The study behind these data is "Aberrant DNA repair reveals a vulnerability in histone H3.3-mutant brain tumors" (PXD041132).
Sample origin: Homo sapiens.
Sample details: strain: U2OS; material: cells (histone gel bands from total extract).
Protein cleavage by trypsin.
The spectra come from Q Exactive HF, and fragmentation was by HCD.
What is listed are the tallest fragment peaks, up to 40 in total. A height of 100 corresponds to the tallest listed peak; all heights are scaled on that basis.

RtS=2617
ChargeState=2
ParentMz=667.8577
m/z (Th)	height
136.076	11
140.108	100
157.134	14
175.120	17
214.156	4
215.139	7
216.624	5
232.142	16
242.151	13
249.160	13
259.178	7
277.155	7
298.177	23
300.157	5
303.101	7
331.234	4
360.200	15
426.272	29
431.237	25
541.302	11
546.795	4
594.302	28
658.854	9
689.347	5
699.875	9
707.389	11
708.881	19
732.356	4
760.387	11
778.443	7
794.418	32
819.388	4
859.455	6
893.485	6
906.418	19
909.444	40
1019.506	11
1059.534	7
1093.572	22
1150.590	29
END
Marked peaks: 175.12 y1, 232.14 y2, 360.20 y3, 431.24 y4, 594.30 y5, 707.39 y6, 794.42 y7, 909.44 y8, 1093.57 y9, 1150.59 y10, 242.15 b2, 426.27 b3, 541.30 b4, 157.13 a1, 214.16 a2, 658.85 prec-H2O²⁺, 249.16 int. LY-CO, 277.16 int. LY, 300.16 int. K(+56.03)D, 136.08 imm(Y)
Top hit: K(+56.03)GK(+56.03)DSLYAQGR
Conf.: weak, 60%
Other candidates: (+56.03)-KGK(+56.03)DSLYAQGR - very weak, 30%
Measured neutral mass: 1333.701 Da